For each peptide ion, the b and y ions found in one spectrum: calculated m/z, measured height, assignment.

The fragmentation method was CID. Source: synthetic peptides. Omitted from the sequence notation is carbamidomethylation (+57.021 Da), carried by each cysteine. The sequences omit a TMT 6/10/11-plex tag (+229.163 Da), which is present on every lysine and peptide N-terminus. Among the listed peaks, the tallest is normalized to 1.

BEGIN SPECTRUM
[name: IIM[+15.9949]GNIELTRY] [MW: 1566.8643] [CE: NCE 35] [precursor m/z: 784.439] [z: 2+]
343.254[0.400] [b(1)];
456.338[0.200] [b(2)];
552.314[0.400] [y(4)];
603.374[0.200] [b(3)];
693.902[1.000] [b(10) 2+];
965.505[0.200] [y(8)];
1016.565[0.400] [b(7)];
1225.625[0.400] [y(10)]
END SPECTRUM

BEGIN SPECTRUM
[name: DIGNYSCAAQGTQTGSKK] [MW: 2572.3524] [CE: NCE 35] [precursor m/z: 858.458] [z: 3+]
345.197[0.573] [b(1)];
367.270[0.037] [y(2) 2+];
376.276[0.342] [y(1)];
410.786[0.049] [y(3) 2+];
439.297[0.232] [y(4) 2+];
458.281[0.329] [b(2)];
489.821[0.219] [y(5) 2+];
515.303[0.171] [b(3)];
553.850[0.244] [y(6) 2+];
604.374[0.207] [y(7) 2+];
629.346[0.915] [b(4)];
632.885[0.976] [y(8) 2+];
696.914[0.281] [y(9) 2+];
732.433[0.683] [y(10) 2+];
733.534[0.268] [y(2)];
767.951[0.366] [y(11) 2+];
792.409[0.634] [b(5)];
820.566[0.293] [y(3)];
847.967[0.268] [y(12) 2+];
877.587[0.805] [y(4)];
879.441[0.329] [b(6)];
891.483[0.622] [y(13) 2+];
973.014[0.463] [y(14) 2+];
978.635[0.708] [y(5)];
1030.036[0.183] [y(15) 2+];
1039.472[0.268] [b(7)];
1058.547[1.000] [y(16) 2+];
1099.549[0.402] [b(17) 2+];
1106.693[0.488] [y(6)];
1110.509[0.537] [b(8)];
1115.089[0.805] [y(17) 2+];
1181.546[0.512] [b(9)];
1207.741[0.354] [y(7)];
1264.763[0.512] [y(8)];
1309.604[0.390] [b(10)];
1366.626[0.110] [b(11)];
1392.821[0.110] [y(9)];
1463.858[0.098] [y(10)];
1467.674[0.061] [b(12)];
1534.895[0.049] [y(11)];
1595.732[0.049] [b(13)];
1696.780[0.012] [b(14)]
END SPECTRUM

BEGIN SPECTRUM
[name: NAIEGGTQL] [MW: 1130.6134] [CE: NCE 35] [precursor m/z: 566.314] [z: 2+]
260.160[0.296] [y(2)];
344.213[0.222] [b(1)];
361.208[0.148] [y(3)];
415.250[0.296] [b(2)];
418.230[0.111] [y(4)];
475.251[0.593] [y(5)];
528.334[0.926] [b(3)];
604.294[0.556] [y(6)];
657.377[0.852] [b(4)];
714.398[0.333] [b(5)];
717.378[0.185] [y(7)];
771.420[1.000] [b(6)];
788.415[0.074] [y(8)];
872.468[0.741] [b(7)];
1000.526[0.148] [b(8)]
END SPECTRUM

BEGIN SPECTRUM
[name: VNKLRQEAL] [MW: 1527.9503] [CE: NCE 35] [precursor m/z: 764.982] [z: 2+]
329.239[0.050] [b(1)];
365.216[0.020] [y(6) 2+];
443.282[0.050] [b(2)];
457.315[0.030] [b(4) 2+];
460.240[0.010] [y(4)];
535.366[0.260] [b(5) 2+];
543.845[0.020] [y(7) 2+];
599.395[0.140] [b(6) 2+];
600.867[0.080] [y(8) 2+];
616.341[0.080] [y(5)];
663.917[1.000] [b(7) 2+];
699.435[0.500] [b(8) 2+];
729.425[0.070] [y(6)];
800.539[0.050] [b(3)];
913.624[0.050] [b(4)];
1069.725[0.020] [b(5)];
1086.683[0.030] [y(7)];
1200.726[0.150] [y(8)]
END SPECTRUM

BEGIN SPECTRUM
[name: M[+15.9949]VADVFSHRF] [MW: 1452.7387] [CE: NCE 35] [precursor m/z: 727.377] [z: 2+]
322.187[0.020] [y(2)];
377.206[0.070] [b(1)];
459.246[0.050] [y(3)];
476.274[0.030] [b(2)];
546.278[0.060] [y(4)];
547.311[0.030] [b(3)];
566.787[0.020] [b(8) 2+];
644.837[0.360] [b(9) 2+];
662.338[0.470] [b(4)];
693.347[0.080] [y(5)];
761.406[0.040] [b(5)];
792.415[1.000] [y(6)];
907.442[0.060] [y(7)];
908.475[0.070] [b(6)];
978.479[0.120] [y(8)];
995.507[0.040] [b(7)];
1077.548[0.110] [y(9)];
1132.566[0.020] [b(8)]
END SPECTRUM

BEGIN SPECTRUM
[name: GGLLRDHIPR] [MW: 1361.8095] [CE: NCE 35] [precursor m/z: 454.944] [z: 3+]
175.119[0.197] [y(1)];
261.661[0.066] [y(4) 2+];
272.172[0.237] [y(2)];
287.192[0.026] [b(1)];
319.174[0.066] [y(5) 2+];
344.213[0.092] [b(2)];
363.745[0.158] [b(5) 2+];
385.256[0.316] [y(3)];
397.225[0.105] [y(6) 2+];
421.258[1.000] [b(6) 2+];
457.297[0.053] [b(3)];
489.788[0.355] [b(7) 2+];
510.309[0.079] [y(8) 2+];
522.315[0.776] [y(4)];
538.820[0.197] [y(9) 2+];
546.330[0.500] [b(8) 2+];
570.381[0.158] [b(4)];
594.856[0.342] [b(9) 2+];
637.342[0.132] [y(5)];
793.443[0.026] [y(6)]
END SPECTRUM